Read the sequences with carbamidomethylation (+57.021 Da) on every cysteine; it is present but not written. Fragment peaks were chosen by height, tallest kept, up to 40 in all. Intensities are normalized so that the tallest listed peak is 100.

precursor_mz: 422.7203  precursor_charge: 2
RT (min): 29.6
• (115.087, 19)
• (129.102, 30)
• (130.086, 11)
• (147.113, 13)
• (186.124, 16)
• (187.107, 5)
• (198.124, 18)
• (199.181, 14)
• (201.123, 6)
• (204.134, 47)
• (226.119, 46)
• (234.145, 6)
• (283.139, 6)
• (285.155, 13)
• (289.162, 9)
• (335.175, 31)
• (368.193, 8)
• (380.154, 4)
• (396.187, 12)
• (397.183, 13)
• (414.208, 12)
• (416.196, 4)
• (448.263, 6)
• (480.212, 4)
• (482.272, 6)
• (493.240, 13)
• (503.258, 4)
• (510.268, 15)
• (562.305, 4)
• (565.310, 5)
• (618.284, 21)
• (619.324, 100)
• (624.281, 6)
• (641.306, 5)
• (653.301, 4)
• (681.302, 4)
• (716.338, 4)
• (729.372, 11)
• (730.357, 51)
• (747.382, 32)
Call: PQGNIMGK
Match probability: 99%
PTMs: none | Formula: C35H61N11O11S | Monoisotopic mass: 843.4273 Da | Matched intensity: 80% | Bond coverage: 7 of 7 | Protein's organism: Homo sapiens | Neutral mass: 843.426 Da
Fragment matches: 129.10 y1-H2O, 130.09 y1-NH3, 147.11 y1, 186.12 y2-H2O, 187.11 y2-NH3, 198.12 a2, 204.13 y2, 226.12 b2, 283.14 b3, 285.16 internal GNI, 335.18 y3, 380.15 b4-NH3, 397.18 b4, 414.21 precursor-NH3^2, 416.20 internal GNIM, 448.26 y4, 482.27 a5, 493.24 b5-NH3, 510.27 b5, 562.31 y5, 619.32 y6, 624.28 b6-NH3, 641.31 b6, 681.30 b7-NH3, 730.36 y7-NH3, 747.38 y7

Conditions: Sample origin: Homo sapiens. Proteolysis was carried out with trypsin. Fragmentation technique: HCD.